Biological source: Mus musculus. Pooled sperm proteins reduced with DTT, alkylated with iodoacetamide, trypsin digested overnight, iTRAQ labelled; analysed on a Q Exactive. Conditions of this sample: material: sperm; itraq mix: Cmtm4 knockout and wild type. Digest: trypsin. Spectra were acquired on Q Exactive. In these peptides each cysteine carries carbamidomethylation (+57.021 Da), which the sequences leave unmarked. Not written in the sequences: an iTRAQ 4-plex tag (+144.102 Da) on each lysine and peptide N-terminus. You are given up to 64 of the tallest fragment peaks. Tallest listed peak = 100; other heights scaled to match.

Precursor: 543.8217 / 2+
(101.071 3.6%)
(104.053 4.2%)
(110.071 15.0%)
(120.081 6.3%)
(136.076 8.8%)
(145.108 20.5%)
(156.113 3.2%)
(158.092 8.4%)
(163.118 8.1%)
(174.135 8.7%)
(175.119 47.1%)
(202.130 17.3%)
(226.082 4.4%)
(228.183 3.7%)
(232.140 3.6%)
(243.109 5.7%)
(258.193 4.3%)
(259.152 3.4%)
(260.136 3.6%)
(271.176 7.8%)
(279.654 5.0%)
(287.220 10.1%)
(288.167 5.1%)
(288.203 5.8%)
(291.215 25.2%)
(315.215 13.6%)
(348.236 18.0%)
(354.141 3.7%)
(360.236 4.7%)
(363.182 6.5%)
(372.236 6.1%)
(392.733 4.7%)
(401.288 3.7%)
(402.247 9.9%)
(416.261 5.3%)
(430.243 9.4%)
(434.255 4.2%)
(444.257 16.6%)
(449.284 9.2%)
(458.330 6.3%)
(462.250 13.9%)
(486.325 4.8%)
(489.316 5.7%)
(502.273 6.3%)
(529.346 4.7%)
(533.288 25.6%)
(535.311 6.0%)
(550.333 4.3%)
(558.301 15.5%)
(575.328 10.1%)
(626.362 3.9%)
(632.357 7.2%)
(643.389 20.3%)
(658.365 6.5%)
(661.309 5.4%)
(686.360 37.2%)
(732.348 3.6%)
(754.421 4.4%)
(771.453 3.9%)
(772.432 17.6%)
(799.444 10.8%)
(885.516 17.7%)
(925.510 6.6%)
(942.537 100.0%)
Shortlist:
- GLENQLLR (very high)
Modified residues: only the fixed ones
Chemical formula: C44[13C]3H83N14[15N]O14
Precursor mass error: -2.4 ppm
Matched intensity: 47%
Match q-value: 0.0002
Source protein: Dynein axonemal heavy chain 8 (Dnah8, Q91XQ0)
Position in protein: 3828-3835
Protein's organism: Mus musculus
Order taken from the database: none
What each peak is: [(175.119, "y1"), (288.203, "y2"), (401.288, "y3"), (529.346, "y4"), (643.389, "y5"), (772.432, "y6"), (885.516, "y7"), (202.130, "b1"), (315.215, "b2"), (444.257, "b3"), (558.301, "b4"), (686.360, "b5"), (799.444, "b6"), (158.092, "y1-NH3"), (271.176, "y2-NH3"), (626.362, "y5-NH3"), (754.421, "y6-H2O"), (434.255, "y7-H2O++"), (174.135, "a1"), (287.220, "a2"), (416.261, "a3"), (658.365, "a5"), (771.453, "a6"), (535.311, "parent-NH3++"), (243.109, "NQ internal"), (101.071, "Imm-Q"), (145.108, "cleaved tag")]